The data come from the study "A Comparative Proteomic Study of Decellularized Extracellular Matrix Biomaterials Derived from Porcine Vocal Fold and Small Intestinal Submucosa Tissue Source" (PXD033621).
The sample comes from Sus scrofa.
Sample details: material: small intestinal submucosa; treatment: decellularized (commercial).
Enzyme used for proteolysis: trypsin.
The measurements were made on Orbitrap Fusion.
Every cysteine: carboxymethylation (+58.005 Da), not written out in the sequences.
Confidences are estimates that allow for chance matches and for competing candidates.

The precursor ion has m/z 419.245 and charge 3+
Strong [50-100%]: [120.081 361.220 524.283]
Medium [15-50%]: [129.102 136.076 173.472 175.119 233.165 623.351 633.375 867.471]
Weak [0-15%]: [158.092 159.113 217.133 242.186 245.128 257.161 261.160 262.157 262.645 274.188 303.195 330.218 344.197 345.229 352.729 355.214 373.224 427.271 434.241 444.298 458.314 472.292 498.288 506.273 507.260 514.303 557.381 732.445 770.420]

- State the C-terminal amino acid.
  Residue: arginine (R).

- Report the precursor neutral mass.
  Evaluating 3 × (m/z − 1.00728) gives 1254.713 Da.

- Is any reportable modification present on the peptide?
  None.

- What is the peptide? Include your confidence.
  1. FLKPFVYSVR (0.99)

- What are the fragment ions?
  524.283 [y4], 120.081 [imm. F], 361.220 [y3], 136.076 [imm. Y], 867.471 [y7], 233.165 [a2], 633.375 [b5], 623.351 [y5], 175.119 [y1], 245.128 [internal PF], 344.197 [y3-NH3], 732.445 [b6], 770.420 [y6], 274.188 [y2], 373.224 [internal KPF], 217.133 [internal PF-CO], 434.241 [y7++], 472.292 [internal KPFV], 507.260 [y4-NH3], 498.288 [y8++], 261.160 [b2], 506.273 [y4-H2O], 257.161 [y2-NH3], 262.645 [y4++], 158.092 [y1-NH3], 242.186 [internal LK]

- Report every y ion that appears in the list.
  y1, y2, y3, y4, y5, y6, y7 and y8.

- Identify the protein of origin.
  Collagen alpha-5(VI) chain (COL6A5, A0A8D1H7U8), residues 2145 to 2154; number of other genes with the same peptide: 5.

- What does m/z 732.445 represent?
  m/z 732.445 is assigned as b6, that is, the first 6 residues (FLKPFV), charge 1+.